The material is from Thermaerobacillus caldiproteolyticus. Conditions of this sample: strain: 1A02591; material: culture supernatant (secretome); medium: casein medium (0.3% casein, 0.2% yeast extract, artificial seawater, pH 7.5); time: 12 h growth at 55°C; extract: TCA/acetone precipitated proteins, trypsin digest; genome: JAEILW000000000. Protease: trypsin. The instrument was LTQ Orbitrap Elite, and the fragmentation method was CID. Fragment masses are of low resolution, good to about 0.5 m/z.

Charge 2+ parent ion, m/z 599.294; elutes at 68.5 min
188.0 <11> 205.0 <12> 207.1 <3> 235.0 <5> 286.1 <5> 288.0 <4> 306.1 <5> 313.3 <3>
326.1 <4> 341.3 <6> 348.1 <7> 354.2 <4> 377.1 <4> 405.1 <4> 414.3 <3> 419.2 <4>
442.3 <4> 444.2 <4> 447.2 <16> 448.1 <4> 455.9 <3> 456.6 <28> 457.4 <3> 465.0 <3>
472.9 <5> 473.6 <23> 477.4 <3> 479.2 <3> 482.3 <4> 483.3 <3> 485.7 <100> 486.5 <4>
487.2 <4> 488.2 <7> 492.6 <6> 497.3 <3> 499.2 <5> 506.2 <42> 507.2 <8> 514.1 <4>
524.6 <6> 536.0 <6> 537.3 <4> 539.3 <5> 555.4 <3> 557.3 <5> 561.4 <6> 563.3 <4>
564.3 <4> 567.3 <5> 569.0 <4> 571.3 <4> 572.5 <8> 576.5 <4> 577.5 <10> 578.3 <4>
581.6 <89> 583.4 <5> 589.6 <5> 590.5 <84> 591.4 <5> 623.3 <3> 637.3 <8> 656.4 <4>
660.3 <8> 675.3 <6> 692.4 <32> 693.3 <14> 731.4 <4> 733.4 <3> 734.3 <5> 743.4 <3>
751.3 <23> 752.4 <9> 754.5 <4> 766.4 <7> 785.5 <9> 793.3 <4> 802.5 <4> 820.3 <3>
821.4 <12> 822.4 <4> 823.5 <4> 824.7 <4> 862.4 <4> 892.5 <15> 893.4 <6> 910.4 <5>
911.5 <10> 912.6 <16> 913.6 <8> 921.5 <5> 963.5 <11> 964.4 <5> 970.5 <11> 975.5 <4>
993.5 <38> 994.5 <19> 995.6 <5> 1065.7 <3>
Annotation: 205.0 [y1] | 207.1 [a2] | 306.1 [y2] | 377.1 [y3] | 447.2 [b4-H2O] | 448.1 [b4-H2O M+1] | 488.2 [y4-H2O] | 506.2 [y4] | 507.2 [y4 M+1] | 590.5 [parent-H2O++] | 692.4 [b6] | 693.3 [b6 M+1] | 733.4 [y6] | 821.4 [b7] | 822.4 [b7 M+1] | 862.4 [y7] | 892.5 [b8] | 893.4 [b8 M+1] | 963.5 [y8] | 964.4 [y8 M+1] | 975.5 [b9-H2O] | 993.5 [b9] | 994.5 [b9 M+1]
Possible peptides: {"FSTEKVEATW": 0.99}
Modifications: none
Elemental formula: C55H80N12O18
Matched intensity: 36%
Cleavages seen: 7 of 9
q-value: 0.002
Source protein: Valine--tRNA ligase (valS, A0A7V9Z428)
Residues: 564-573
Protein's organism: Thermaerobacillus caldiproteolyticus
Observed mass: 1196.573 Da